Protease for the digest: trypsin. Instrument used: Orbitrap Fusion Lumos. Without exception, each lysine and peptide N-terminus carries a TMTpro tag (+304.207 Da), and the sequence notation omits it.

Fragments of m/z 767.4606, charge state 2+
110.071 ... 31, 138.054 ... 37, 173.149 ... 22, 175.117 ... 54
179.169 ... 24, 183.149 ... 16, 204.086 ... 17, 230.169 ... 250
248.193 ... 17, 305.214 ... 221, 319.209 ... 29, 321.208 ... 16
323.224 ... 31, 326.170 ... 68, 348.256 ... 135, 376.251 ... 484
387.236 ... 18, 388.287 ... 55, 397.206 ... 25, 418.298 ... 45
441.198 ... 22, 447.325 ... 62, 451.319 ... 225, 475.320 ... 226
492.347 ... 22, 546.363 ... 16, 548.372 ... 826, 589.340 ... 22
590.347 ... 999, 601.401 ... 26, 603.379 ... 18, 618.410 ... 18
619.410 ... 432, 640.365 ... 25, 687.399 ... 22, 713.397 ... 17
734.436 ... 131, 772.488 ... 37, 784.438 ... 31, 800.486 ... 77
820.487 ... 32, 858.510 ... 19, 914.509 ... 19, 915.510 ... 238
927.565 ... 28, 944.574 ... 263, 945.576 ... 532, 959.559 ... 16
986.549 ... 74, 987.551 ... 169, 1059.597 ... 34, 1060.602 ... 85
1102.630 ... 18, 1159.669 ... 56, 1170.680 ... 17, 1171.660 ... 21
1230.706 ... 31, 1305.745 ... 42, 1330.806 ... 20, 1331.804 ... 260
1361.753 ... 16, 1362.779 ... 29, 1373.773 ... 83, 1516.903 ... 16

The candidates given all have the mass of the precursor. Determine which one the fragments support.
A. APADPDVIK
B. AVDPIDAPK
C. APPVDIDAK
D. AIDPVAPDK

B (AVDPIDAPK). b and y ions matched to peaks: 2 for A, 13 for B, 3 for C and 4 for D.

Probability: 99%
Fragment matches:
m/z 305.21: intact tag
m/z 326.17: int DPI
m/z 348.26: a1
m/z 376.25: b1
m/z 397.21: int PIDA
m/z 441.20: int DPID
m/z 447.33: a2
m/z 451.32: y1
m/z 475.32: b2
m/z 548.37: y2
m/z 590.35: b3
m/z 601.40: y3-H2O
m/z 619.41: y3
m/z 687.40: b4
m/z 734.44: y4
m/z 772.49: a5
m/z 800.49: b5
m/z 915.51: b6
m/z 944.57: y6
m/z 986.55: b7
m/z 1059.60: y7